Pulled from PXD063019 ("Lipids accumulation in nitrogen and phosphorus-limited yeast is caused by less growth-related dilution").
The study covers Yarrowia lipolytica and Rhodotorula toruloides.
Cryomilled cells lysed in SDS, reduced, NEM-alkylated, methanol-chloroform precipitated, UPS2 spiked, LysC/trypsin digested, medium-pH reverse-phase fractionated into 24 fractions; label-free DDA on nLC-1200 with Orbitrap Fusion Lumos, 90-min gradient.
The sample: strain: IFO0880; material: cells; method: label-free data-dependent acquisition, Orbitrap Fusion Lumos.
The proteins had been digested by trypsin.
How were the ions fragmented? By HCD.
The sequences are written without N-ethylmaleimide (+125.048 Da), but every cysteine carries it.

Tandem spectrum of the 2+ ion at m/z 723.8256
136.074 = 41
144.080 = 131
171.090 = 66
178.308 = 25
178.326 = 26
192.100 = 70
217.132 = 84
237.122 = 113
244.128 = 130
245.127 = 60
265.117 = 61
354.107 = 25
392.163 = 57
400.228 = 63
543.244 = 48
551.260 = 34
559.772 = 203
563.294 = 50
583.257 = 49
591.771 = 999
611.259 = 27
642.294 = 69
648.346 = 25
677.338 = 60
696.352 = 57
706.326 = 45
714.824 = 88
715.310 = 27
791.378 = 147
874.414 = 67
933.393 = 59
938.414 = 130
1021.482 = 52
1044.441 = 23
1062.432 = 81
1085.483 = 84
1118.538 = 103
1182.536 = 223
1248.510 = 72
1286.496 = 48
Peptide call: YTPFM(+15.99)NNYRPQ
Confidence: confident
Mods: oxidation on M5 | Chemical formula: C65H91N17O19S | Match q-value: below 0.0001
Annotated peaks:
136.074 = 41 [imm(Y)]
144.080 = 131 [?]
171.090 = 66 [?]
178.308 = 25 [?]
178.326 = 26 [?]
192.100 = 70 [?]
217.132 = 84 [internal PF-CO]
237.122 = 113 [a2]
244.128 = 130 [y2]
245.127 = 60 [internal PF]
265.117 = 61 [b2]
354.107 = 25 [?]
392.163 = 57 [internal PFM(+15.99)]
400.228 = 63 [y3]
543.244 = 48 [y8^2]
551.260 = 34 [?]
559.772 = 203 [y9-CH4SO^2]
563.294 = 50 [y4]
583.257 = 49 [y9-NH3^2]
591.771 = 999 [y9^2]
611.259 = 27 [?]
642.294 = 69 [y10^2]
648.346 = 25 [?]
677.338 = 60 [y5]
696.352 = 57 [?]
706.326 = 45 [?]
714.824 = 88 [p-H2O^2]
715.310 = 27 [p-NH3^2]
791.378 = 147 [y6]
874.414 = 67 [y7-CH4SO]
933.393 = 59 [?]
938.414 = 130 [y7]
1021.482 = 52 [y8-CH4SO]
1044.441 = 23 [?]
1062.432 = 81 [?]
1085.483 = 84 [y8]
1118.538 = 103 [y9-CH4SO]
1182.536 = 223 [y9]
1248.510 = 72 [?]
1286.496 = 48 [?]